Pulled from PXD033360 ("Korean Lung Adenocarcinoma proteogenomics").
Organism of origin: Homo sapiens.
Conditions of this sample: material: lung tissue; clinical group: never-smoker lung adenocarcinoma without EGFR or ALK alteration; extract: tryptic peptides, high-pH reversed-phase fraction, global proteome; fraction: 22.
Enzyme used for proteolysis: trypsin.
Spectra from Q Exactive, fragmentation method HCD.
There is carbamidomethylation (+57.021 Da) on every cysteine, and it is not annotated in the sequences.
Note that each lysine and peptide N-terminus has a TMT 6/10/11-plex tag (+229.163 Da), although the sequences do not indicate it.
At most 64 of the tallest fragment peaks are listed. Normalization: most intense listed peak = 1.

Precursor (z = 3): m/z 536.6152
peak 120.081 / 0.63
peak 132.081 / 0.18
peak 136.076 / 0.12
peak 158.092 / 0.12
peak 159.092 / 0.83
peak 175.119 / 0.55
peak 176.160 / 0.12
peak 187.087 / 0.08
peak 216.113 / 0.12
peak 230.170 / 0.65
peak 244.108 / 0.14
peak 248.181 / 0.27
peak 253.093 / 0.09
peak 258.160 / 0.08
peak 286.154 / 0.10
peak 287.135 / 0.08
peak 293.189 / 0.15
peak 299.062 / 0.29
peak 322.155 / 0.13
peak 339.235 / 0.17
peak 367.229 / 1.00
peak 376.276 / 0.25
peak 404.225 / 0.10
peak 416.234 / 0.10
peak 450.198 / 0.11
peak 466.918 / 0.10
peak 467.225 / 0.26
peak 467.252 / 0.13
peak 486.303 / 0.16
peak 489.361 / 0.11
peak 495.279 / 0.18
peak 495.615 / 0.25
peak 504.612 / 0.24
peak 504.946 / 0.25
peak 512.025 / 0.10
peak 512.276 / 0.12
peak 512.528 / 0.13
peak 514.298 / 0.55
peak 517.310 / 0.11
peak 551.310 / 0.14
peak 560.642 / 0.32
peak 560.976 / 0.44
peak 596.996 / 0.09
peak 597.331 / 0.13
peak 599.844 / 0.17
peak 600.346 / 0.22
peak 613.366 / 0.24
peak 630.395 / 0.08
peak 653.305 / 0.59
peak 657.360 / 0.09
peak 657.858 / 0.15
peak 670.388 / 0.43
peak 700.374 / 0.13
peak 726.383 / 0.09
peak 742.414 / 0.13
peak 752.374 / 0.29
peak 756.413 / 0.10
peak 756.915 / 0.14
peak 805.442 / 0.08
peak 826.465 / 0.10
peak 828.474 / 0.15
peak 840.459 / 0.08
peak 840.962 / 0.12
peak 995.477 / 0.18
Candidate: HFVGWVWYER [very strong]
Modified residues: only the fixed ones | Calculated mass: 1606.8248 Da | Backbone bonds with an ion: 8 of 9 | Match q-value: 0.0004 | Protein match: Beta-glucuronidase (GUSB, P08236)
Peak labels:
peak 120.081 / 0.63 "imm F"
peak 132.081 / 0.18 "unassigned"
peak 136.076 / 0.12 "imm Y"
peak 158.092 / 0.12 "y1-17"
peak 159.092 / 0.83 "imm W"
peak 175.119 / 0.55 "y1"
peak 176.160 / 0.12 "unassigned"
peak 187.087 / 0.08 "unassigned"
peak 216.113 / 0.12 "int GW-28"
peak 230.170 / 0.65 "cleaved tag"
peak 244.108 / 0.14 "int GW"
peak 248.181 / 0.27 "unassigned"
peak 253.093 / 0.09 "unassigned"
peak 258.160 / 0.08 "unassigned"
peak 286.154 / 0.10 "y2-18"
peak 287.135 / 0.08 "y2-17"
peak 293.189 / 0.15 "unassigned"
peak 299.062 / 0.29 "unassigned"
peak 322.155 / 0.13 "unassigned"
peak 339.235 / 0.17 "a1"
peak 367.229 / 1.00 "b1"
peak 376.276 / 0.25 "unassigned"
peak 404.225 / 0.10 "unassigned"
peak 416.234 / 0.10 "unassigned"
peak 450.198 / 0.11 "y3-17"
peak 466.918 / 0.10 "unassigned"
peak 467.225 / 0.26 "y3"
peak 467.252 / 0.13 "unassigned"
peak 486.303 / 0.16 "a2"
peak 489.361 / 0.11 "unassigned"
peak 495.279 / 0.18 "unassigned"
peak 495.615 / 0.25 "unassigned"
peak 504.612 / 0.24 "unassigned"
peak 504.946 / 0.25 "unassigned"
peak 512.025 / 0.10 "unassigned"
peak 512.276 / 0.12 "unassigned"
peak 512.528 / 0.13 "unassigned"
peak 514.298 / 0.55 "b2"
peak 517.310 / 0.11 "unassigned"
peak 551.310 / 0.14 "unassigned"
peak 560.642 / 0.32 "unassigned"
peak 560.976 / 0.44 "unassigned"
peak 596.996 / 0.09 "unassigned"
peak 597.331 / 0.13 "unassigned"
peak 599.844 / 0.17 "unassigned"
peak 600.346 / 0.22 "unassigned"
peak 613.366 / 0.24 "b3"
peak 630.395 / 0.08 "unassigned"
peak 653.305 / 0.59 "y4"
peak 657.360 / 0.09 "unassigned"
peak 657.858 / 0.15 "unassigned"
peak 670.388 / 0.43 "b4"
peak 700.374 / 0.13 "unassigned"
peak 726.383 / 0.09 "unassigned"
peak 742.414 / 0.13 "unassigned"
peak 752.374 / 0.29 "y5"
peak 756.413 / 0.10 "unassigned"
peak 756.915 / 0.14 "unassigned"
peak 805.442 / 0.08 "unassigned"
peak 826.465 / 0.10 "unassigned"
peak 828.474 / 0.15 "unassigned"
peak 840.459 / 0.08 "unassigned"
peak 840.962 / 0.12 "unassigned"
peak 995.477 / 0.18 "y7"